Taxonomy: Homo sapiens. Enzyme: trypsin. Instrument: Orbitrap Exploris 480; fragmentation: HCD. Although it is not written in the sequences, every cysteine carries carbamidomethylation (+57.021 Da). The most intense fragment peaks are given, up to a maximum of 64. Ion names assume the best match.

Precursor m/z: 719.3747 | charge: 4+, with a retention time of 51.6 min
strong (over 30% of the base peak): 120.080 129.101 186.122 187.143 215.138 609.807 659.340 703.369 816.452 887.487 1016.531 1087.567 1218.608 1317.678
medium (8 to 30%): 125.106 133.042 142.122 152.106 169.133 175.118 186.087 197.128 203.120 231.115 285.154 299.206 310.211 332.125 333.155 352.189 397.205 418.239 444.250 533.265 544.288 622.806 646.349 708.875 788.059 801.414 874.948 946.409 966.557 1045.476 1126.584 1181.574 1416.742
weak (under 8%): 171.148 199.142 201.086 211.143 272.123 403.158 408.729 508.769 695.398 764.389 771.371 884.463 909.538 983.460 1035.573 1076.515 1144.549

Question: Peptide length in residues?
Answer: It has 27 residues.

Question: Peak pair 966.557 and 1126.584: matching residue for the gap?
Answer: It works out to 160.027, which fits cysteine (C) with carbamidomethylation (residue mass 160.031).

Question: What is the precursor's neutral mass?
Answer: The m/z less the proton mass (1.00728), all multiplied by 4, is 2873.470 Da.

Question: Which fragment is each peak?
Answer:
120.080	imm(F)
133.042	imm(C(cam))
171.148	internal VV-CO
175.118	y1
186.087	internal GQ
186.122	internal GK
187.143	a2
197.128	b2-H2O
199.142	internal VV
201.086	internal AE
203.120	internal VM-CO
211.143	internal PL
215.138	b2
231.115	internal VM
272.123	internal AEA
285.154	internal GQV
299.206	internal LGK
310.211	b3-H2O
332.125	internal MAE
333.155	internal FGQ
352.189	y6(2+)
397.205	internal PLGE
408.729	y7(2+)
418.239	y3
444.250	y8(2+)
508.769	y9(2+)
533.265	y4
544.288	y10(2+)
609.807	y11(2+)
646.349	y5
659.340	y12(2+)
703.369	y6
708.875	y13(2+)
764.389	y14-NH3(2+)
788.059	y22(3+)
801.414	y15(2+)
816.452	y7
874.948	y16(2+)
887.487	y8
909.538	b9
966.557	b10
1016.531	y9
1076.515	y20(2+)
1087.567	y10
1126.584	b11
1181.574	y22(2+)
1218.608	y11
1317.678	y12
1416.742	y13

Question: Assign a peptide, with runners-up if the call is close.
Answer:
#1 LTLGKPLGEGCFGQVVMAEAIGIDKDR (99%)

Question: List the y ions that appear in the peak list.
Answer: y1, y3, y4, y5, y6, y7, y8, y9, y10, y11, y12, y13, y15, y16, y20 and y22.

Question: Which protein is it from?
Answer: Fibroblast growth factor receptor 3 (FGFR3, P22607), residues 472 to 498.